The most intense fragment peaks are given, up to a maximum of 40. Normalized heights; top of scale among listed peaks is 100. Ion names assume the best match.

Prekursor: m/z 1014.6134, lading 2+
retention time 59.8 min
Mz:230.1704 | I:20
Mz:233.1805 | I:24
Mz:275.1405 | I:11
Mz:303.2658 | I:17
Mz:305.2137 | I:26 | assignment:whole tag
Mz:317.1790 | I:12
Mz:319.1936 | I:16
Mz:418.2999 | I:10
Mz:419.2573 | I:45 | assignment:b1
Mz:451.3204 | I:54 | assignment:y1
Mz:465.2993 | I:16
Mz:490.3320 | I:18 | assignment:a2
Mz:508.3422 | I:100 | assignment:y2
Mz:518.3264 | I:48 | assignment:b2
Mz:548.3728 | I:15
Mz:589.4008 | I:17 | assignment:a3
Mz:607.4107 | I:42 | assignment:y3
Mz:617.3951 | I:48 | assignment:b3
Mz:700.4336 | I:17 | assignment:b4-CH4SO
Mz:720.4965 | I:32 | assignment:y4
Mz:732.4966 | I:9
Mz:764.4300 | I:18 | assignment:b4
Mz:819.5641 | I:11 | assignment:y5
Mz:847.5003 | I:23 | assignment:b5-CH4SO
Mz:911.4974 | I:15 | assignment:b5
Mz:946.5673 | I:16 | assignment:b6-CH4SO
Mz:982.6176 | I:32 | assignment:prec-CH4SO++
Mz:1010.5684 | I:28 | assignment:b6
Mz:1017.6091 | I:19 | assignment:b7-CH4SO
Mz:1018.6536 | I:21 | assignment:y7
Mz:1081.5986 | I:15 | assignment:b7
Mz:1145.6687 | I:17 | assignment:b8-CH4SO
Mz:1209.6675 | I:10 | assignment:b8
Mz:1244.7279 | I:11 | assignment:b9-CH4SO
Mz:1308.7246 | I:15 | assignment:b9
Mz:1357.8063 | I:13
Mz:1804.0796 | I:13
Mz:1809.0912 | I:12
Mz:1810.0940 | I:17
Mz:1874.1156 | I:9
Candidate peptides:
1. (tmtpro)-NVVM(ox)FVAQVLVGK(tmtpro)	99%
Modified residues: a TMTpro tag on the N-terminus, oxidation on M4 and a TMTpro tag on K13
Chemical formula: C81[13C]14H160N18[15N]4O23S
Calculated monoisotopic mass: 2027.2098 Da
Intensity explained: 77%
Bonds covered: 12 of 12
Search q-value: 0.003
Protein match: Zinc finger CCCH-type antiviral protein 1 (ZC3HAV1, Q7Z2W4)
Residues: 837-849
Protein's organism: Homo sapiens
Order taken from the database: none

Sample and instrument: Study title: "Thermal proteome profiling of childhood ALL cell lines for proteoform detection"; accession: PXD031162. The sample was obtained from Homo sapiens. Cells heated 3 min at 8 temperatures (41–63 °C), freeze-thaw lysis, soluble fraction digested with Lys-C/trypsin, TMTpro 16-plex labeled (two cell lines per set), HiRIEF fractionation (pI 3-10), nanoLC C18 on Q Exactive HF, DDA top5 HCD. Sample conditions: material: cells; health: childhood B cell precursor acute lymphoblastic leukemia; extract: soluble protein after heat treatment; fraction: 56. The protease here was trypsin. Setup: Q Exactive HF, HCD.